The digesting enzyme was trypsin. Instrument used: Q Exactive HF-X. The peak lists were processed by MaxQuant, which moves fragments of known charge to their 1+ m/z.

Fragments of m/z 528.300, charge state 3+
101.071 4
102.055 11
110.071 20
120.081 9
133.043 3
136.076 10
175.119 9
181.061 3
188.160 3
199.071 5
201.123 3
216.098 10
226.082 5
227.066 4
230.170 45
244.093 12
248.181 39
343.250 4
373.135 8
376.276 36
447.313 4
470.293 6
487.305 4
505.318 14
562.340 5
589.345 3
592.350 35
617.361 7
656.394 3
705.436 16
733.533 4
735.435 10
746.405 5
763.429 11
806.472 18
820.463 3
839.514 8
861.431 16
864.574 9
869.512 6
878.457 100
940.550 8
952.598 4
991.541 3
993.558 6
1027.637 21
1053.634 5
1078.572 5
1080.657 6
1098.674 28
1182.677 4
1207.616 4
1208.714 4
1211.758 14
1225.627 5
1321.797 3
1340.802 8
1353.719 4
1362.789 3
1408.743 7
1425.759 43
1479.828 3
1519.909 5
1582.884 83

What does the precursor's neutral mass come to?
Result 1581.878 Da; calc: (m/z − 1.00728) × 3.

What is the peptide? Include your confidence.
  [TMT6plex]-RTFEDISEK[TMT6plex]: 99%

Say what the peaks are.
b5 878.457; precursor 1582.884; tag ion 230.170; y1 376.276; y3 592.350; y4 705.436; b5-NH3 861.431; y2 505.318; E immonium 102.055; b4 763.429; a4 735.435; F immonium 120.081; b3-NH3 617.361; b2-NH3 470.293; b7 1078.572; b4-NH3 746.405; b8 1207.616; y2-H2O 487.305; b6 991.541; y5 820.463

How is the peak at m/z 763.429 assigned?
The peak at m/z 763.429 comes from b4, that is, the first 4 residues (RTFE), charge 1+.

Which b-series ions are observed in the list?
b4, b5, b6, b7 and b8.